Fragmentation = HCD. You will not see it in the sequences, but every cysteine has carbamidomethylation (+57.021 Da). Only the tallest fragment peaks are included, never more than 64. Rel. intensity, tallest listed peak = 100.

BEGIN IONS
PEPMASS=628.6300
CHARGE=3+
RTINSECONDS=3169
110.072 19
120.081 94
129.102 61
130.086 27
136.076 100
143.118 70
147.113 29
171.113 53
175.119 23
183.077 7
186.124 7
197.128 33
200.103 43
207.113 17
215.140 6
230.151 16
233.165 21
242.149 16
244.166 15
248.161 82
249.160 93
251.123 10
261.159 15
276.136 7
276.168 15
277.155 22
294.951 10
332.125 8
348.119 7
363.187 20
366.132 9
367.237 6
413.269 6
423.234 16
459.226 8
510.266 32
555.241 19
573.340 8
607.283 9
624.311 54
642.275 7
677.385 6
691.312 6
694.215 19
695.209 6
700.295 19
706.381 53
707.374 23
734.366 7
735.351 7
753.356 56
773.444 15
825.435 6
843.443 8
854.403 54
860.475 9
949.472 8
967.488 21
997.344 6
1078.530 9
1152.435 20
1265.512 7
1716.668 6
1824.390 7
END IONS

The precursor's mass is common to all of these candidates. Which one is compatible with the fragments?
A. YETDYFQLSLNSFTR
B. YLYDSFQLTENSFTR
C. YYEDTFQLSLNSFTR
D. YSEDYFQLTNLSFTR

Option B, YLYDSFQLTENSFTR. Matched b and y ions per candidate: 5 for A, 11 for B, 5 for C and 4 for D.

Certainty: 99%
Fragment annotation: 120.081 = immonium F, 136.076 = immonium Y, 175.119 = y(1), 197.128 = internal-LT-18, 215.140 = internal-LT, 242.149 = internal-QL, 249.160 = a(2), 276.136 = internal-FQ, 276.168 = y(2), 277.155 = b(2), 348.119 = internal-YDS-18, 366.132 = internal-YDS, 423.234 = y(3), 510.266 = y(4), 555.241 = b(4), 607.283 = y(5)-17, 624.311 = y(5), 642.275 = b(5), 735.351 = y(6)-18, 753.356 = y(6), 854.403 = y(7), 949.472 = y(8)-18, 967.488 = y(8)